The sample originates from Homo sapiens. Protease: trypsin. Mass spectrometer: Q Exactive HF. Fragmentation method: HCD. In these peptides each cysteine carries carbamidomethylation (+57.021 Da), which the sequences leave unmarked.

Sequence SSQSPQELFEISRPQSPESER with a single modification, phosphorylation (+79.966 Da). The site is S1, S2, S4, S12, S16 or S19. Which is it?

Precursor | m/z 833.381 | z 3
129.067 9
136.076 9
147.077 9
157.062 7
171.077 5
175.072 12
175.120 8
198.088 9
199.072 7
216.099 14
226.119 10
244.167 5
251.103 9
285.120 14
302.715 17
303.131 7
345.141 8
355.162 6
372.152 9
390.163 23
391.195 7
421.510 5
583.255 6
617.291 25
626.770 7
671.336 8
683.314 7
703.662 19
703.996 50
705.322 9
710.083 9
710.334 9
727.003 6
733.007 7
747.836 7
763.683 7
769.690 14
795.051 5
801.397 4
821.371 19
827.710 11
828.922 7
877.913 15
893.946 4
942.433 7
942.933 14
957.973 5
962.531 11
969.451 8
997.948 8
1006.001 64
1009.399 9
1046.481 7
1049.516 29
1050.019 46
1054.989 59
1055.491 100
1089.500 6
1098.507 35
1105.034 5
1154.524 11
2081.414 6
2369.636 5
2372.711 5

Judged by y3+ at 391.195 and y5+ at 617.291, the fit is to S16 and not to S19. There is a fit between y9++ at 583.255 and y8+ at 1009.399 and S16, and none between y9++ at 583.255 and y8+ at 1009.399 and S12. The ion evidence from b4+ at 390.163, y13++ at 821.371 and y17++ at 1054.989 matches a modified S16 and not a modification on S4. S16 is the modified position, so the peptide reads SSQSPQELFEISRPQS[+79.9663]PESER.

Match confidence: confident, 99%
Ions assigned:
ion	m/z
y17++ iso1	1055.491
y17-H3PO4++	1006.001
y17++	1054.989
y18-H3PO4++ iso1	1050.019
y18++	1098.507
y18-H3PO4++	1049.516
y5+	617.291
b4+	390.163
y13++	821.371
y14++	877.913
b3-H2O+	285.120
y15++ iso1	942.933
internal-SQ	216.099
b2+	175.072
precursor-NH3+++	827.710
internal-PQ	226.119
y8+	1009.399
internal-SQ-H2O	198.088
a2+	147.077
b4-H2O+	372.152
y1+	175.120
y16-NH3++	997.948
y10++	626.770
y17-NH3++	1046.481
b3+	303.131
b2-H2O+	157.062
y12++	747.836
y3+	391.195
y15++	942.433
y14-H3PO4++	828.922
y11++	683.314
y18-H2O++	1089.500
internal-PQE	355.162
y9++	583.255